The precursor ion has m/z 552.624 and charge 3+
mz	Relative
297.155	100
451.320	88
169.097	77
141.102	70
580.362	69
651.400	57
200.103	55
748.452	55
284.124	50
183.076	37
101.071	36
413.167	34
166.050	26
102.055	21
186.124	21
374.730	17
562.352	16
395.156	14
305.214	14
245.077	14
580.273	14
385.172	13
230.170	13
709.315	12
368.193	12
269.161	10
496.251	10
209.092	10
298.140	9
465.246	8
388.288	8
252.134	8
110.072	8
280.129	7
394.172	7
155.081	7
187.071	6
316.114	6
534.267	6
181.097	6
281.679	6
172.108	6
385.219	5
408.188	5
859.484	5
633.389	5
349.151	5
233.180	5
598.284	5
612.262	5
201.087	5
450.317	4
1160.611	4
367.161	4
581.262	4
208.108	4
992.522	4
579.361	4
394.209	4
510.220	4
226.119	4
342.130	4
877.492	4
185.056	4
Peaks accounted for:
| m/z | ion |
|---|---|
| 101.071 | Q immonium |
| 102.055 | E immonium |
| 141.102 | internal-PA-CO |
| 169.097 | internal-PA |
| 172.108 | a2 |
| 183.076 | b2-NH3 |
| 187.071 | internal-AD |
| 200.103 | b2 |
| 201.087 | internal-AE |
| 226.119 | internal-QP |
| 245.077 | internal-DE |
| 269.161 | a3 |
| 280.129 | b3-NH3 |
| 281.679 | y2-H2O^2 |
| 284.124 | internal-PAD |
| 297.155 | b3 |
| 298.140 | internal-EPA |
| 305.214 | tag ion |
| 316.114 | internal-ADE |
| 342.130 | internal-DEP |
| 368.193 | b4 |
| 374.730 | y4^2 |
| 394.209 | internal-PAQP |
| 413.167 | internal-PADE |
| 451.320 | y1 |
| 465.246 | internal-PAQPA |
| 496.251 | b5 |
| 510.220 | internal-PADEP |
| 562.352 | y2-H2O |
| 580.273 | internal-PAQPAD |
| 580.362 | y2 |
| 633.389 | y3-H2O |
| 651.400 | y3 |
| 748.452 | y4 |
| 859.484 | y5-H2O |
| 877.492 | y5 |
| 992.522 | y6 |
| 1160.611 | y8 |
Possible sequences: {"AQPAQPADEPAEK[+304.2071]": 0.99}
Elemental formula: C65[13C]7H115N17[15N]2O25
Cleavages seen: 10 of 12
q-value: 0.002
From protein: Proteasome subunit alpha type-1 (PSMA1, P25786)
Measured neutral mass: 1654.850 Da
Stretches of unproven order: A1-Q2, P6-A7

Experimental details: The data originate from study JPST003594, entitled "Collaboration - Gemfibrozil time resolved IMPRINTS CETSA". This sample is of Homo sapiens origin. Recorded for this sample: strain: PC3; fraction: 12. Proteins were digested with trypsin. How were the spectra acquired? On Q Exactive, using HCD.